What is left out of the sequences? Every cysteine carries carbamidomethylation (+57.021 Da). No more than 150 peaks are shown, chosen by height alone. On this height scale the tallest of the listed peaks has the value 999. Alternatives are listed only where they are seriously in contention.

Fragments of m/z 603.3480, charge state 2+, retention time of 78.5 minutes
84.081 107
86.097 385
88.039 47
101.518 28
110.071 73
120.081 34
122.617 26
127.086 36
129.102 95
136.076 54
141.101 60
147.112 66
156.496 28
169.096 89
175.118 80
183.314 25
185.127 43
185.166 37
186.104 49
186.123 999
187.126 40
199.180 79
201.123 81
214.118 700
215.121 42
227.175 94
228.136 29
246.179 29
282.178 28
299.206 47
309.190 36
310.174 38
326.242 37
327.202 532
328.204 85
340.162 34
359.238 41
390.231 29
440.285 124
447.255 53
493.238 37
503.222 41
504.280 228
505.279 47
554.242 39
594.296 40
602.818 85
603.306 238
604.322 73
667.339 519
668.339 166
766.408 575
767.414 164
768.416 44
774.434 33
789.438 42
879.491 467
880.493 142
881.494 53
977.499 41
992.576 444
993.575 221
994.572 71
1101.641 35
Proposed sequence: NVLLVYGGGSVK
How sure: high
PTMs: none | Error: -0.1 ppm | Share of listed intensity explained: 81% | Cleavages seen: 9 of 11 | Source protein: YugJ (BATR1942_13530, A0ABN3ZCA4) | Organism: Bacillus atrophaeus | Neutral mass: 1204.681 Da
Peaks accounted for: 186.123 = a2; 214.118 = b2; 766.408 = y8; 327.202 = b3; 667.339 = y7; 879.491 = y9; 992.576 = y10; 86.097 = Imm-L/I; 504.280 = y6; 993.575 = y10 isotope; 668.339 = y7 isotope; 767.414 = y8 isotope; 880.493 = y9 isotope; 440.285 = b4; 84.081 = Imm-K-NH3; 129.102 = y1-H2O; 227.175 = LL internal; 328.204 = b3 isotope; 199.180 = LL-CO internal; 994.572 = y10 2nd isotope; 147.112 = y1; 136.076 = Imm-Y; 447.255 = y5; 881.494 = y9 2nd isotope; 505.279 = y6 isotope; 299.206 = a3; 768.416 = y8 2nd isotope; 215.121 = b2 isotope; 187.126 = a2 isotope; 310.174 = b3-NH3; 326.242 = VLL internal; 309.190 = b3-H2O; 246.179 = y2; 390.231 = y4

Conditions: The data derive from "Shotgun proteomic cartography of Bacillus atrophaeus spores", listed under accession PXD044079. Sample from Bacillus atrophaeus ATCC 9372. The protease here was trypsin. Instrument | Q Exactive HF.